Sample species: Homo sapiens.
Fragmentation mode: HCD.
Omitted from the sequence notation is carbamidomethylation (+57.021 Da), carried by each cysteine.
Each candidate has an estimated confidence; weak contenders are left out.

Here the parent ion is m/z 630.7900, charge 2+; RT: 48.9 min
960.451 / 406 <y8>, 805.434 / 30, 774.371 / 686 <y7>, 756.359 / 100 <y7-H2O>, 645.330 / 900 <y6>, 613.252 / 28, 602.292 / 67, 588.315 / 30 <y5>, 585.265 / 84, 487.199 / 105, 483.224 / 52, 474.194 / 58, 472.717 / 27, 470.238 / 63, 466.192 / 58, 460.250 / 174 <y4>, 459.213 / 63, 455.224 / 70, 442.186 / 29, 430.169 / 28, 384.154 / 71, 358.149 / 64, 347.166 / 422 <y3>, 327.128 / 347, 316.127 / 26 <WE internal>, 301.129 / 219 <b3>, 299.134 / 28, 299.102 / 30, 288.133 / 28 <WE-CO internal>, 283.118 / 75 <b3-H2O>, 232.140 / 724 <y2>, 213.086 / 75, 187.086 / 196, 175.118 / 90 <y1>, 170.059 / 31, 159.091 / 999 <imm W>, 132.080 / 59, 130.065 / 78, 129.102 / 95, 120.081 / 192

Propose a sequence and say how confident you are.
1. GGWWEGQIN(+0.98)GR | 99%

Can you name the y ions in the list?
y1, y2, y3, y4, y5, y6, y7 and y8.

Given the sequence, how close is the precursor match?
That is an error of -2.3 ppm, since the calculated m/z is 630.7914.